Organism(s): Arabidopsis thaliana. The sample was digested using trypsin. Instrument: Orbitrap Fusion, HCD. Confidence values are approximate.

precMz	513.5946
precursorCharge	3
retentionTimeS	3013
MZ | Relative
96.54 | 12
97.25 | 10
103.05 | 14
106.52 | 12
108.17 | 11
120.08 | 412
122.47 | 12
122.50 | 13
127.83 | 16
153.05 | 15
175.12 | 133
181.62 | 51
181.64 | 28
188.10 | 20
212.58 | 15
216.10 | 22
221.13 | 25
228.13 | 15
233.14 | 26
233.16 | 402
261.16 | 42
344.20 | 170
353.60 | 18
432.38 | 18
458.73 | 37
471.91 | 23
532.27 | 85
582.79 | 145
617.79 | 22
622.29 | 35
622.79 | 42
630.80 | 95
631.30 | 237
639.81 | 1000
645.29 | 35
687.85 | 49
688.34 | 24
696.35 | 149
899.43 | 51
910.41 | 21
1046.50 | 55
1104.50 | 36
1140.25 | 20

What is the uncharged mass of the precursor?
1537.762 Da = 3 × (m/z − 1.00728).

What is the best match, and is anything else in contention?
FINTFNDNRIER
Probability correct: 99%
Other candidates: none

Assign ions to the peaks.
immonium F 120.08, y1 175.12, int(NT-CO) 188.10, int(NT) 216.10, int(IN) 228.13, a2 233.16, b2 261.16, y5++ 344.20, y7++ 458.73, y8++ 532.27, y9++ 582.79, y10-H2O++ 630.80, y10-NH3++ 631.30, y10++ 639.81, y11-NH3++ 687.85, y11++ 696.35, y7-NH3 899.43, y8-NH3 1046.50

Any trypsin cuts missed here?
Missed cleavages: 1; C-terminal to R9.

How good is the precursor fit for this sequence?
Expected m/z 513.5952; deviation -1.1 ppm.

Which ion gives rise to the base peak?
Identity of m/z 639.81: y10++ - the last 10 residues (NTFNDNRIER), charge 2+.

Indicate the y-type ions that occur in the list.
y1, y5, y7, y8, y9, y10 and y11.